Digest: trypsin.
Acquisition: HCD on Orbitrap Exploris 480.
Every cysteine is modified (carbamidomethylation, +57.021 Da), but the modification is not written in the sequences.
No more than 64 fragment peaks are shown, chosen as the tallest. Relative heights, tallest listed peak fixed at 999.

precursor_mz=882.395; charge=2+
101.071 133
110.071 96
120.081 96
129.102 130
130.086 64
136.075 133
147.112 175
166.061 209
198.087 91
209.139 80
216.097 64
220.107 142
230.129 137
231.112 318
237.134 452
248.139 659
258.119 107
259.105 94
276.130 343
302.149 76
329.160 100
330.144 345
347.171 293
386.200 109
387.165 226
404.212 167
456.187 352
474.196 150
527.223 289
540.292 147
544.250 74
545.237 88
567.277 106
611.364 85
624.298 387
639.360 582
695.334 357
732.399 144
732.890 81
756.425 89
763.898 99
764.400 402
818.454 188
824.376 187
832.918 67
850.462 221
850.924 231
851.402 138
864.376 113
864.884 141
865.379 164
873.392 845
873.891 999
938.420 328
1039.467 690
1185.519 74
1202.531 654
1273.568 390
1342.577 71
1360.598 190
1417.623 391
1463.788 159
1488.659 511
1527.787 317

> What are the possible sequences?
- QFAGSAYTNEAGYQEK: 99%

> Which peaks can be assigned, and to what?
147.11  y1
404.21  y3
567.28  y4
624.30  y5
695.33  y6
824.38  y7
938.42  y8
1039.47  y9
1202.53  y10
1273.57  y11
1417.62  y13
347.17  b3
129.10  y1-H2O
130.09  y1-NH3
386.20  y3-H2O
259.11  b2-NH3
329.16  b3-H2O
330.14  b3-NH3
387.17  b4-NH3
474.20  b5-NH3
544.25  b6-H2O
545.24  b6-NH3
1342.58  b13-H2O
101.07  a1
248.14  a2
873.39  prec-H2O++
198.09  internal-TN-H2O
216.10  internal-TN
120.08  immonium F
136.08  immonium Y
873.89  prec-H2O++ iso1

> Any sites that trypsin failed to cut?
Zero missed sites.